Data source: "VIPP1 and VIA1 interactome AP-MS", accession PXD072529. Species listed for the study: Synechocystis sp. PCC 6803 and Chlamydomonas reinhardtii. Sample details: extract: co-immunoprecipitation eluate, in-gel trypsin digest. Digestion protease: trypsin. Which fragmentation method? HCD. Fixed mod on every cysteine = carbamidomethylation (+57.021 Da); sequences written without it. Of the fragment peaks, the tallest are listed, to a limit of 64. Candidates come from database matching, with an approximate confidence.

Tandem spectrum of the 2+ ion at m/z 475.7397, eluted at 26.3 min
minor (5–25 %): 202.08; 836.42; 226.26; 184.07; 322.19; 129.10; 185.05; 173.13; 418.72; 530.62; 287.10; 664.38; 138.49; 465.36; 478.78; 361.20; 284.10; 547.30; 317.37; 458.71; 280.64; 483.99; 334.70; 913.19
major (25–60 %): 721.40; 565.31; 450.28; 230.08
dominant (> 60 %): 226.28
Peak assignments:
m/z 129.10: y1-H2O
m/z 202.08: a2
m/z 230.08: b2
m/z 287.10: b3
m/z 361.20: y6++
m/z 418.72: y7++
m/z 450.28: y3
m/z 547.30: y4-H2O
m/z 565.31: y4
m/z 664.38: y5
m/z 721.40: y6
m/z 836.42: y7
Best candidate: NDGVDFRK, probability 99%
Mods: none
Chemical formula: C40H63N13O14
Precursor mass error: +3.3 ppm
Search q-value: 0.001
From protein: Acetohydroxy-acid reductoisomerase (CHLRE_10g434750v5, A8IAT4)
Position in protein: 191-198
Taxon: Chlamydomonas reinhardtii
Observed mass: 949.465 Da